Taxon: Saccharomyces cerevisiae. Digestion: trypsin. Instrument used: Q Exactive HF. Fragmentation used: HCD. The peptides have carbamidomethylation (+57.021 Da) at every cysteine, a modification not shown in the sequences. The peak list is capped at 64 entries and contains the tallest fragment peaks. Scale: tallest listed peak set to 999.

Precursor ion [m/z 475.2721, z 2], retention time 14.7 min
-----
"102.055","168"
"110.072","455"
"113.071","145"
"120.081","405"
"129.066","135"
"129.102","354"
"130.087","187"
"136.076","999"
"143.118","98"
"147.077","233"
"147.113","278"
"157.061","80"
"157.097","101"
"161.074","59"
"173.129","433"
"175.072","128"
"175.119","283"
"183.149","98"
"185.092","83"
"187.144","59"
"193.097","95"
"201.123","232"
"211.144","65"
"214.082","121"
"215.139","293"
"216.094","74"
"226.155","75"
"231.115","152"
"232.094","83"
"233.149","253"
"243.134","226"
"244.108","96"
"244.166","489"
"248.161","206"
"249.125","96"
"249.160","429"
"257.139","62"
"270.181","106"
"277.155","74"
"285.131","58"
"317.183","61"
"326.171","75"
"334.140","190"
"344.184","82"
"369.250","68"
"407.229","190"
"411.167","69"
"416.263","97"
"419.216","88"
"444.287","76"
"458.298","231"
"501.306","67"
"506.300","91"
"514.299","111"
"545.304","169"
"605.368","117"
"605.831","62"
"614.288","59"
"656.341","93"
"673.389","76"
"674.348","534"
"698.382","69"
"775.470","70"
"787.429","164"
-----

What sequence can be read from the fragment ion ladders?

Precursor m/z 475.2721, charge 2+, neutral mass 948.530 Da.

For the y series, read from the C-terminus and start from water plus a proton (19.018):
y1 147.113: +128.095 = K
y2 244.166: +97.053 = P
y3 407.229: +163.063 = Y
y4 506.300: +99.071 = V
y5 605.368: +99.068 = V
y7 775.470: +170.102 = tentatively A + V, or G + L/I, order unknown
Interval from the last y ion to the full peptide (MH+): 174.07 = perhaps S + S

Start at 1.007 (a proton) and follow the b series from the N-terminus:
b2 175.072: +174.065 = perhaps S + S
b3 232.094: +57.022 = G

Joining the ladders at b 232.094 and y 605.368: 113.08 = L/I

Together the steps give <174.065>GLVVYPK, with each open stretch written as its mass. L stands for leucine or isoleucine, which have the same mass.

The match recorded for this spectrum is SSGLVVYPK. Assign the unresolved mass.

SS weighs 174.064, for the gap of 174.065.
The peptide's calculated mass is 948.528 Da.

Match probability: 0.99
Assignments:
129.102: y1-H2O
130.087: y1-NH3
136.076: Imm-Y
147.077: a2
147.113: y1
157.061: b2-H2O
175.072: b2
214.082: b3-H2O
226.155: y2-H2O
232.094: b3
244.166: y2
270.181: internal-GLV
369.250: internal-GLVV
407.229: y3
506.300: y4
605.368: y5
775.470: y7